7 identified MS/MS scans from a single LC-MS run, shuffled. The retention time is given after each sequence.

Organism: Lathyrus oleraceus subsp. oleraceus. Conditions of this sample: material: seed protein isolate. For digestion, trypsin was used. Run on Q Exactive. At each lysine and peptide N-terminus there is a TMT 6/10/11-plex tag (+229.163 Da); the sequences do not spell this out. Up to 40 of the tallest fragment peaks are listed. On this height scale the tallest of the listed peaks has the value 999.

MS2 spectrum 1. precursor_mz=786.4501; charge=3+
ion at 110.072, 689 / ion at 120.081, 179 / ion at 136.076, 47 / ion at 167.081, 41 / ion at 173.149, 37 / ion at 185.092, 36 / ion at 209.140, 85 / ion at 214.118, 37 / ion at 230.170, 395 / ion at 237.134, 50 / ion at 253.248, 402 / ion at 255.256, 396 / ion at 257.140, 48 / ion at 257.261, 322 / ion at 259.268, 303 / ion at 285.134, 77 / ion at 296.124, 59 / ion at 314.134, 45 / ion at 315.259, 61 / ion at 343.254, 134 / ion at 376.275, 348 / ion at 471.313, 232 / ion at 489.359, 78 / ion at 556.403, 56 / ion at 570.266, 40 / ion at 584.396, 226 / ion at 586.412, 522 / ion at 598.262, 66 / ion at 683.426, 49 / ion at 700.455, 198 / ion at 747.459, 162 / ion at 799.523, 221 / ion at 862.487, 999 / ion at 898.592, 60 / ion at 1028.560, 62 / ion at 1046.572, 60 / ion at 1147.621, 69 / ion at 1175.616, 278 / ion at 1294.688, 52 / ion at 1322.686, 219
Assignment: LQLYDPSEFHVVNPLK
Estimated confidence: firm
Fragment matches: 110.072 [imm H], 120.081 [imm F], 136.076 [imm Y], 167.081 [int PS-H2O], 185.092 [int PS], 209.140 [int HV-CO], 214.118 [int VN], 230.170 [whole tag], 237.134 [int HV], 257.140 [int FH-CO], 285.134 [int FH], 296.124 [int PSE-H2O], 314.134 [int PSE], 315.259 [a1], 343.254 [b1], 376.275 [y1], 471.313 [b2], 489.359 [y2], 556.403 [a3], 584.396 [b3], 586.412 [y3], 598.262 [int PSEFH], 683.426 [y4-NH3], 700.455 [y4], 747.459 [b4], 799.523 [y5], 862.487 [b5], 898.592 [y6], 1028.560 [b7-H2O], 1046.572 [b7], 1147.621 [a8], 1175.616 [b8], 1294.688 [a9], 1322.686 [b9]
Retention time: 74.4 min

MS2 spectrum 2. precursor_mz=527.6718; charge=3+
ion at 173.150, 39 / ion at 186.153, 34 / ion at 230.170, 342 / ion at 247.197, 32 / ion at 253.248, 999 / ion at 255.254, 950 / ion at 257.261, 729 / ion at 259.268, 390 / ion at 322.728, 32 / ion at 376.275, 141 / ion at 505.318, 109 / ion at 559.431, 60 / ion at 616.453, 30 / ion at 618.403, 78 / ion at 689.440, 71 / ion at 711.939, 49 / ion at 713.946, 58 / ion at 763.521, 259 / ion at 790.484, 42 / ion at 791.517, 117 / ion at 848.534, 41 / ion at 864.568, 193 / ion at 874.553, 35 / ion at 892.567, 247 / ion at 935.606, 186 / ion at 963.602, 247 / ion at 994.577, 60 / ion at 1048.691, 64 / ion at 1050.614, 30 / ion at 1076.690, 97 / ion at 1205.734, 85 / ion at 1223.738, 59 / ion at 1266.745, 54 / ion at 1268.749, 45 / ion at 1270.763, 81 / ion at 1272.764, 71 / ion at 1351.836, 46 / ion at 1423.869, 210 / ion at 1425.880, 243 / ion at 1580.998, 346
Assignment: KGFTALEK
Estimated confidence: firm
Fragment matches: 230.170 [whole tag], 322.728 [b2^2], 376.275 [y1], 505.318 [y2], 559.431 [a1], 616.453 [a2], 618.403 [y3], 689.440 [y4], 763.521 [a3], 790.484 [y5], 791.517 [b3], 864.568 [a4], 874.553 [b4-H2O], 892.567 [b4], 935.606 [a5], 963.602 [b5], 994.577 [y7], 1048.691 [a6], 1076.690 [b6], 1205.734 [b7], 1580.998 [precursor]
Retention time: 44.2 min

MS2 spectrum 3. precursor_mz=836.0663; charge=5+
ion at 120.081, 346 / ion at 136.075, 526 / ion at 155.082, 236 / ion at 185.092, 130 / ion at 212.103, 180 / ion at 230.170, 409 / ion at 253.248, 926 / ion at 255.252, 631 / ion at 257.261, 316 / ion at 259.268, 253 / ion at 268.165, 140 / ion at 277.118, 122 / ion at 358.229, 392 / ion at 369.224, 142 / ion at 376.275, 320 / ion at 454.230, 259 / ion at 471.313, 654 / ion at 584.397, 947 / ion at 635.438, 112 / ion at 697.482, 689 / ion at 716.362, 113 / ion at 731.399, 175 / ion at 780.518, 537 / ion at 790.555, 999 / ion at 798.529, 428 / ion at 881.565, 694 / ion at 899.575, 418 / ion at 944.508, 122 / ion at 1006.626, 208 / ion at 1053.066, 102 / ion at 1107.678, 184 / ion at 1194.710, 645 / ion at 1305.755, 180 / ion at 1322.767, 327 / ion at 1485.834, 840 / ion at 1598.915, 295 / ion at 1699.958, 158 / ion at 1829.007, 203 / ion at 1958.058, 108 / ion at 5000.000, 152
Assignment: QLLLTTPGLGEYVSGSILFEETLYQSTTDGKK
Estimated confidence: firm
Fragment matches: 120.081 [imm F], 136.075 [imm Y], 155.082 [int PG], 230.170 [whole tag], 268.165 [int PGL], 277.118 [int FE], 358.229 [b1], 376.275 [y1], 454.230 [int PGLGE], 471.313 [b2], 584.397 [b3], 697.482 [b4], 780.518 [b5-H2O], 790.555 [y3], 798.529 [b5], 881.565 [b6-H2O], 899.575 [b6], 1006.626 [y5], 1053.066 [y14^2], 1107.678 [y6], 1194.710 [y7], 1322.767 [y8], 1485.834 [y9], 1598.915 [y10], 1699.958 [y11], 1829.007 [y12], 1958.058 [y13]
Retention time: 94.8 min

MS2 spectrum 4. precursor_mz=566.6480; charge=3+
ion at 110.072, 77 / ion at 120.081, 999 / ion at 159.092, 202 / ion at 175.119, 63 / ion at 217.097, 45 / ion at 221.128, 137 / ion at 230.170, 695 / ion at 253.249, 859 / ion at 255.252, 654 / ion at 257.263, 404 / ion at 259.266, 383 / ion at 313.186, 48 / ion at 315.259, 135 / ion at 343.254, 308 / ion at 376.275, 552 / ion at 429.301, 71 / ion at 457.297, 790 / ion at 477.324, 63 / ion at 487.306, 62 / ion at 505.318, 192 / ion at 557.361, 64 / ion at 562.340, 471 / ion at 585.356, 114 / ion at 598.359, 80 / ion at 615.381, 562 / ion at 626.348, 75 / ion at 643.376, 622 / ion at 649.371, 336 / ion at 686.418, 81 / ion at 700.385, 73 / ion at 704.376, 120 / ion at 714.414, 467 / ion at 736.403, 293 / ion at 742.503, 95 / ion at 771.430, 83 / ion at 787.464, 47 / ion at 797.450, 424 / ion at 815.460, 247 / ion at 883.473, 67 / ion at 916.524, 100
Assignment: LNWATFSSGEK
Estimated confidence: firm
Fragment matches: 120.081 [imm F], 159.092 [imm W], 230.170 [whole tag], 315.259 [a1], 343.254 [b1], 376.275 [y1], 429.301 [a2], 457.297 [b2], 487.306 [y2-H2O], 505.318 [y2], 562.340 [y3], 615.381 [a3], 626.348 [b3-NH3], 643.376 [b3], 649.371 [y4], 686.418 [a4], 714.414 [b4], 736.403 [y5], 787.464 [a5], 797.450 [b5-H2O], 815.460 [b5], 883.473 [y6]
Retention time: 61.6 min

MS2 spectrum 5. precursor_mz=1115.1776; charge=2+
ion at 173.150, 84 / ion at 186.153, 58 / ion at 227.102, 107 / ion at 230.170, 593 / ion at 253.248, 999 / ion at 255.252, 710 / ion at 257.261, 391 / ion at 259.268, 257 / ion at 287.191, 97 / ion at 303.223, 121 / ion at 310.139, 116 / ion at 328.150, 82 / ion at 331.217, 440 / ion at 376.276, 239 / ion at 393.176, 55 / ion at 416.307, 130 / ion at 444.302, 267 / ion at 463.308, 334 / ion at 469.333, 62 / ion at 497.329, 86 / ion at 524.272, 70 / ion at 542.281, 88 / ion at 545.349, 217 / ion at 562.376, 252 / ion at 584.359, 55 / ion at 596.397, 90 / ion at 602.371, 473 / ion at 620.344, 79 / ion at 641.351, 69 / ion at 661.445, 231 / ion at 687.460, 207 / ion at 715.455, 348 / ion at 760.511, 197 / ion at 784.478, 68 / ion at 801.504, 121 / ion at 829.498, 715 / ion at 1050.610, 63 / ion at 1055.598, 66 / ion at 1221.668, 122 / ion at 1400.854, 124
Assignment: TITGLNPETTLVVVVSK
Estimated confidence: firm
Fragment matches: 227.102 [int PE], 230.170 [whole tag], 303.223 [a1], 310.139 [int PET-H2O], 328.150 [int PET], 331.217 [b1], 376.276 [y1], 416.307 [a2], 444.302 [b2], 463.308 [y2], 542.281 [int PETTL], 545.349 [b3], 562.376 [y3], 584.359 [b4-H2O], 602.371 [b4], 641.351 [int PETTLV], 661.445 [y4], 687.460 [a5], 715.455 [b5], 760.511 [y5], 801.504 [a6], 829.498 [b6], 1055.598 [b8], 1400.854 [y11]
Retention time: 80.1 min

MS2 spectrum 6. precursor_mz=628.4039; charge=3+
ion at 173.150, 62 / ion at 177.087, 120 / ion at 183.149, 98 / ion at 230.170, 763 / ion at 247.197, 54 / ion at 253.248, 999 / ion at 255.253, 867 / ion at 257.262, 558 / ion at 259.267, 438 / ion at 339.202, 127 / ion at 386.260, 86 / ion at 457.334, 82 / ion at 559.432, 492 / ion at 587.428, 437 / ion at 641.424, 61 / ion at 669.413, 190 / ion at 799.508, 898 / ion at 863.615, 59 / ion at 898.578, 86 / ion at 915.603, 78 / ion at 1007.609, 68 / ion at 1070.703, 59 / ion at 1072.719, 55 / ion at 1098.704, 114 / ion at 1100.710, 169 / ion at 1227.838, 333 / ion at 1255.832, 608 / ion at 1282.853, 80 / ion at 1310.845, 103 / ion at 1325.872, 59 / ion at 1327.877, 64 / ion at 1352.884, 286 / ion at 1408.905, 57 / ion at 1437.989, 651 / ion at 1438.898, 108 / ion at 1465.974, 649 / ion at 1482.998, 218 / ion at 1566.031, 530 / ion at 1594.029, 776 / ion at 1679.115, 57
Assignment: KPDVKPIQITG
Estimated confidence: firm
Fragment matches: 177.087 [y2], 230.170 [whole tag], 339.202 [int PIQ], 559.432 [a1], 587.428 [b1], 669.413 [int PDVK], 799.508 [b3], 898.578 [b4], 1227.838 [a5], 1255.832 [b5], 1352.884 [b6], 1465.974 [b7], 1566.031 [a8], 1594.029 [b8]
Retention time: 48.8 min

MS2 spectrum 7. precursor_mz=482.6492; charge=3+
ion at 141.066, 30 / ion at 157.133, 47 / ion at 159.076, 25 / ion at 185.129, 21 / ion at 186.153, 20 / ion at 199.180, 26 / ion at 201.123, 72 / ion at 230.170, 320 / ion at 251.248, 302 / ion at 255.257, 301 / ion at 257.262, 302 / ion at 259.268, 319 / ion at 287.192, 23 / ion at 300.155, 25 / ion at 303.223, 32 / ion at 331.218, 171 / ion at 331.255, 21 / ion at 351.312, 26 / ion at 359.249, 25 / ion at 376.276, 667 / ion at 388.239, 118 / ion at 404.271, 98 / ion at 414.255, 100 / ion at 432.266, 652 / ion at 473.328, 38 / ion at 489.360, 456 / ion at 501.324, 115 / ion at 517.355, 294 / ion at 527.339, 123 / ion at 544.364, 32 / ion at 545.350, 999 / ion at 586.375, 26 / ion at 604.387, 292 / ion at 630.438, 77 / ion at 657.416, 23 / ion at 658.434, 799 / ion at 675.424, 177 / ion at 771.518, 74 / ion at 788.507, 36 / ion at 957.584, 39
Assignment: TTILLADLK
Estimated confidence: firm
Fragment matches: 157.133 [int LA-CO], 185.129 [int LA], 230.170 [whole tag], 300.155 [int LAD], 303.223 [a1], 331.218 [b1], 359.249 [y1-NH3], 376.276 [y1], 404.271 [a2], 414.255 [b2-H2O], 432.266 [b2], 489.360 [y2], 517.355 [a3], 527.339 [b3-H2O], 545.350 [b3], 586.375 [y3-H2O], 604.387 [y3], 630.438 [a4], 657.416 [y4-H2O], 658.434 [b4], 675.424 [y4], 771.518 [b5], 788.507 [y5], 957.584 [b7]
Retention time: 67.5 min